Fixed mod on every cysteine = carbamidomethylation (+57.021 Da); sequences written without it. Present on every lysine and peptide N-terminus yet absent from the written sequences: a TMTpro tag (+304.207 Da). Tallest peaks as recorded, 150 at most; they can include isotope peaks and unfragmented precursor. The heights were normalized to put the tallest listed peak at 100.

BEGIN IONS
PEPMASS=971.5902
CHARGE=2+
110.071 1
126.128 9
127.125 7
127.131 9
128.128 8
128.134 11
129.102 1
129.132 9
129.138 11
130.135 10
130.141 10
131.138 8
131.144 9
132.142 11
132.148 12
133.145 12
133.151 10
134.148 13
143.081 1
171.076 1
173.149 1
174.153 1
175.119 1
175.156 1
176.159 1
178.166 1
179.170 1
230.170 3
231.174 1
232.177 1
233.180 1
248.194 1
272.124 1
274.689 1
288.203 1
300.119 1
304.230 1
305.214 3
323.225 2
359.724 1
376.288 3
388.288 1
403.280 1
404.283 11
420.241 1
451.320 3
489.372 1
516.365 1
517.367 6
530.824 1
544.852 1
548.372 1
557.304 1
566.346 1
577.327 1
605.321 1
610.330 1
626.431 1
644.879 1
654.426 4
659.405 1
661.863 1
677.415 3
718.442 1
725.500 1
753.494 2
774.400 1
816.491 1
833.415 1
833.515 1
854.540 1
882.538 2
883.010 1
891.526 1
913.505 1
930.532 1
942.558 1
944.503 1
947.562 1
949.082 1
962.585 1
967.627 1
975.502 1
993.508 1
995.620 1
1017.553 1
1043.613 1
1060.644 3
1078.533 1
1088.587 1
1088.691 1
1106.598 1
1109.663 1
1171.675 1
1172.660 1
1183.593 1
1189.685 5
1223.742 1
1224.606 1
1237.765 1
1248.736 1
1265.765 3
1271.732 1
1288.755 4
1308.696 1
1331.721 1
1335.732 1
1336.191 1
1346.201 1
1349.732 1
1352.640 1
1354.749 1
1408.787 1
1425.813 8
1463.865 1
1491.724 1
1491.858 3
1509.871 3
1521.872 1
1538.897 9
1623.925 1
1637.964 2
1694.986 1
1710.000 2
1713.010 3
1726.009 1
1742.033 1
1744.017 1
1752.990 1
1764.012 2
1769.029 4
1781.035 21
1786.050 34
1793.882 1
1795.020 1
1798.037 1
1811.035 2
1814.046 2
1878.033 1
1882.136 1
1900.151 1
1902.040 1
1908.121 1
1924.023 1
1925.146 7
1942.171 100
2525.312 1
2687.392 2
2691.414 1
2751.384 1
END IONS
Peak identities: [(451.320, "y1 +K"), (677.415, "y3 +PE"), (833.515, "y4 +R"), (947.562, "y5 +N"), (1060.644, "y6 +L"), (530.824, "y6^2"), (1189.685, "y7 +E"), (1288.755, "y8 +V"), (644.879, "y8^2"), (1425.813, "y9 +H"), (1538.897, "y10 +L"), (404.283, "b1 +V"), (517.367, "b2 +L"), (654.426, "b3 +H"), (753.494, "b4 +V"), (882.538, "b5 +E"), (995.620, "b6 +L"), (1109.663, "b7 +N"), (1265.765, "b8 +R"), (1491.858, "b10 +PE"), (659.405, "y3-H2O"), (816.491, "y4-NH3"), (930.532, "y5-NH3"), (1043.613, "y6-NH3"), (1171.675, "y7-H2O"), (1172.660, "y7-NH3"), (1271.732, "y8-NH3"), (1408.787, "y9-NH3"), (1521.872, "y10-NH3"), (1248.736, "b8-NH3"), (376.288, "a1"), (489.372, "a2"), (626.431, "a3"), (725.500, "a4"), (854.540, "a5"), (967.627, "a6"), (1237.765, "a8"), (1463.865, "a10"), (962.585, "p-H2O^2"), (1942.171, "p"), (110.071, "Imm-H"), (305.214, "intact tag"), (126.128, "reporter ion"), (127.125, "reporter ion"), (127.131, "reporter ion"), (128.128, "reporter ion"), (128.134, "reporter ion"), (129.132, "reporter ion"), (129.138, "reporter ion"), (130.135, "reporter ion"), (130.141, "reporter ion"), (131.138, "reporter ion"), (131.144, "reporter ion"), (132.142, "reporter ion"), (132.148, "reporter ion"), (133.145, "reporter ion"), (133.151, "reporter ion"), (134.148, "reporter ion")]
Peptide: VLHVELNRPEK (prob. 99%)
Modifications: only the fixed ones | Theoretical neutral mass: 1941.1657 Da | Precursor mass error: +0.1 ppm | Intensity explained: 75% | Measured neutral mass: 1941.166 Da | Order taken from the database: P9-E10

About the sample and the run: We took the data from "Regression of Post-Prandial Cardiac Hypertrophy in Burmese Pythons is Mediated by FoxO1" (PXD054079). Species of origin: Python bivittatus. Conditions of this sample: material: heart ventricle tissue; mixed: pooled feeding timepoints (TMT multiplex). The protease here was trypsin. The instrument was Q Exactive HF-X. Fragment peaks have been charge-reduced to 1+ wherever their charge could be determined.